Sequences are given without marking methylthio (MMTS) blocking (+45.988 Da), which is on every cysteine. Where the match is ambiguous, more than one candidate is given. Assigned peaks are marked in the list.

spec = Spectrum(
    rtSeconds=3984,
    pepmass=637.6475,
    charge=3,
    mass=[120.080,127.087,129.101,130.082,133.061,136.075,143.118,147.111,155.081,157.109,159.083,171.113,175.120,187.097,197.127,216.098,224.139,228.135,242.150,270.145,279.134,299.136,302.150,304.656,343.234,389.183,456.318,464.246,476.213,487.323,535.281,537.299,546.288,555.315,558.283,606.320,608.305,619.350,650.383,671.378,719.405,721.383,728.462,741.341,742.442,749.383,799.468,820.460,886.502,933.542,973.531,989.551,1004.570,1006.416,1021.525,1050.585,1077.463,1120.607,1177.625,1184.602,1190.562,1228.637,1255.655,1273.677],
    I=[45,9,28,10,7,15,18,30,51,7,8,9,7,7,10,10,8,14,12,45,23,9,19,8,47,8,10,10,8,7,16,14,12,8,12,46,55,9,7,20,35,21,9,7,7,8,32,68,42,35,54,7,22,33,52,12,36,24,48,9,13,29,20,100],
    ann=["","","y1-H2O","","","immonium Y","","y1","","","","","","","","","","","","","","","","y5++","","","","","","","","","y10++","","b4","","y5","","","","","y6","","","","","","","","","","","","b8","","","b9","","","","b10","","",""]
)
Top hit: SRWQICADAILPSNYK
Confidence: probable, 90%
Alternative assignments: none
Elemental formula: C84H131N23O24S2
Monoisotopic mass: 1909.9179 Da
Precursor mass error: +1.5 ppm
Intensity explained: 18%
Protein: Vitellogenin (E1AW13)

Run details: The analysed material came from Acipenser baerii. Protein digestion was performed with trypsin. The peptides were measured on Orbitrap Exploris 480.